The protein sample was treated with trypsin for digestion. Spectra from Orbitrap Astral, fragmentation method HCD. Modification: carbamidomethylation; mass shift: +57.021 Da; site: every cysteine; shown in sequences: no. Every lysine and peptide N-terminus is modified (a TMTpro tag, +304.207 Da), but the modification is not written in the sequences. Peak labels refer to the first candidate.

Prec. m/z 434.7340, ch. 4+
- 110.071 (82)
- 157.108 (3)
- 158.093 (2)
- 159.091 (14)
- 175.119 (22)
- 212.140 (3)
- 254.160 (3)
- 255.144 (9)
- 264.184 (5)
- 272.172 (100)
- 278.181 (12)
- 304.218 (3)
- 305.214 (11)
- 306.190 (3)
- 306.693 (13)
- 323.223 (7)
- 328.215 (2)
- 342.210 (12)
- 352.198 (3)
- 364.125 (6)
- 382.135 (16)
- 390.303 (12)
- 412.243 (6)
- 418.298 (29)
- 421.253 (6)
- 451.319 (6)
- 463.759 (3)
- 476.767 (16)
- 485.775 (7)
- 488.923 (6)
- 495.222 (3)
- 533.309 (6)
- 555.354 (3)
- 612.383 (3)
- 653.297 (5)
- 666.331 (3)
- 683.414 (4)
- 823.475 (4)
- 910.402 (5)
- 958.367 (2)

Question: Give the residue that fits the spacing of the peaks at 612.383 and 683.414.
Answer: The distance between the peaks is 71.031, which fits the residue mass of alanine (A), 71.037.

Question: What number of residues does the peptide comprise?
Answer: The peptide has 12 residues.

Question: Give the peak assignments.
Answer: 110.071 is H immonium, 157.108 is y1-H2O, 158.093 is y1-NH3, 159.091 is W immonium, 175.119 is y1, 254.160 is y2-H2O, 255.144 is y2-NH3, 272.172 is y2, 278.181 is b2²⁺, 305.214 is tag ion, 306.693 is b3²⁺, 342.210 is b4²⁺, 352.198 is int. TLH, 364.125 is int. HED-H2O, 382.135 is int. HED, 390.303 is a1, 418.298 is b1, 476.767 is b6-H2O²⁺, 485.775 is b6²⁺, 488.923 is b10³⁺, 495.222 is int. LHED, 533.309 is b7-H2O²⁺, 555.354 is b2, 612.383 is b3, 653.297 is y5, 683.414 is b4

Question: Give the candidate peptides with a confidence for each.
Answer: LHGAWTLHEDPR (high)